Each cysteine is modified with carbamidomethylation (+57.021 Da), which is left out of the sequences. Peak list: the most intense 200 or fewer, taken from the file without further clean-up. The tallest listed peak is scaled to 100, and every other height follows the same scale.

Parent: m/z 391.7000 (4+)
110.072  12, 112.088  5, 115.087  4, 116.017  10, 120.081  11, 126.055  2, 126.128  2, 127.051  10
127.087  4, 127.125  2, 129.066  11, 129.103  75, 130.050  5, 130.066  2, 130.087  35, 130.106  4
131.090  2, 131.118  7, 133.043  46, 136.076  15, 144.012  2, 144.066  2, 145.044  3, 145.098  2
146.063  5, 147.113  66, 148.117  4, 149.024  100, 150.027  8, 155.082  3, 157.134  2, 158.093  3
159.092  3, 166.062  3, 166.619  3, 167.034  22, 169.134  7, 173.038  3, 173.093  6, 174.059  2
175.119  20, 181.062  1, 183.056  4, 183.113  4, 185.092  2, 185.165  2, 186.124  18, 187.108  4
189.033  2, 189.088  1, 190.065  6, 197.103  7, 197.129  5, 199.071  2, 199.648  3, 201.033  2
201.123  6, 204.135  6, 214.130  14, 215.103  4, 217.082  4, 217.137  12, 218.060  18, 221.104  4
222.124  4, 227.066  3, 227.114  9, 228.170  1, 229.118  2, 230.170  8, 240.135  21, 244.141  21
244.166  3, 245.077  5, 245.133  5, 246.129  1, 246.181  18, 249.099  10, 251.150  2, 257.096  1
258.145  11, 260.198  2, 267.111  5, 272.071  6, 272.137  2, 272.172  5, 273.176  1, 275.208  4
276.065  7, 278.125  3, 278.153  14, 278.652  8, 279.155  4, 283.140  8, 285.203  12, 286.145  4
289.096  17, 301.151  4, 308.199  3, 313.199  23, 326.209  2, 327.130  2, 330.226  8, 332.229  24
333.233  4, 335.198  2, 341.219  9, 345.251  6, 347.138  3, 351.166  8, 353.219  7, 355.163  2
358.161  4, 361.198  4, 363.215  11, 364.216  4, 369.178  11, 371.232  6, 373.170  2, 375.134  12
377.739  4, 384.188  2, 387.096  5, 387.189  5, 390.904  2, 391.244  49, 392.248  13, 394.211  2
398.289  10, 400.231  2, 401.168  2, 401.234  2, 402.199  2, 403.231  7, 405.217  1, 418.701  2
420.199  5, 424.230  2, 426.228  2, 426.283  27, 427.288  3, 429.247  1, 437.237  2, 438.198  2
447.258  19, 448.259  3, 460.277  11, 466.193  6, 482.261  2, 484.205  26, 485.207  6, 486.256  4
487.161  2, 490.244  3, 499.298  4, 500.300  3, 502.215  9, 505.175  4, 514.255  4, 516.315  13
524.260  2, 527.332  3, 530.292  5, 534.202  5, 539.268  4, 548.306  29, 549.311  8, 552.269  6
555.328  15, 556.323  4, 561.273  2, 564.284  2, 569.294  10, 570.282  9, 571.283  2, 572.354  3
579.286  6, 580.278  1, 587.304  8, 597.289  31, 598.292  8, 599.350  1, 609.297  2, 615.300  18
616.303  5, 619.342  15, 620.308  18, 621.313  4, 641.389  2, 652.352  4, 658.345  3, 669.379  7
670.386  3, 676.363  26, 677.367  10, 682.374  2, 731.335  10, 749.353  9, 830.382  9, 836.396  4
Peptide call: EKEDLLCGATDGKK
Match confidence: 0.99
PTMs: only the fixed ones
Calculated mass: 1562.7610 Da
Precursor mass error: +6.3 ppm
Intensity explained: 36%
Bonds covered: 12 of 13
Ions assigned:
- y1, 147.113
- y2, 275.208
- y3, 332.229
- y3 2+, 166.619
- y4, 447.258
- y5, 548.306
- y6, 619.342
- y7, 676.363
- y8, 836.396
- y8 2+, 418.701
- b2, 258.145
- b3, 387.189
- b4, 502.215
- b5, 615.300
- y1-H2O, 129.103
- y1-NH3, 130.087
- y4-H2O, 429.247
- y5-H2O, 530.292
- b2-H2O, 240.135
- b3-H2O, 369.178
- b3-H2O 2+, 185.092
- b4-H2O, 484.205
- b5-H2O, 597.289
- a5, 587.304
- int(CGA), 289.096
- int(DGK), 301.151
- int(KED-H2O), 355.163
- int(EDL), 358.161
- int(KED), 373.170
- int(TDGK), 402.199
- int(KEDL), 486.256
- immonium C(cam), 133.043
- y1-NH3 isotope, 131.090
- y1 isotope, 148.117
- y3 isotope, 333.233
- y4 isotope, 448.259
- b4-H2O isotope, 485.207
- y5 isotope, 549.311
- b5-H2O isotope, 598.292
- b5 isotope, 616.303
- y7 isotope, 677.367

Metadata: Species of origin: Homo sapiens. Experimental condition: strain: HEK293T; material: cells; method: Q Exactive, data-dependent MS/MS. Enzyme: trypsin. Precursor fragmentation: HCD.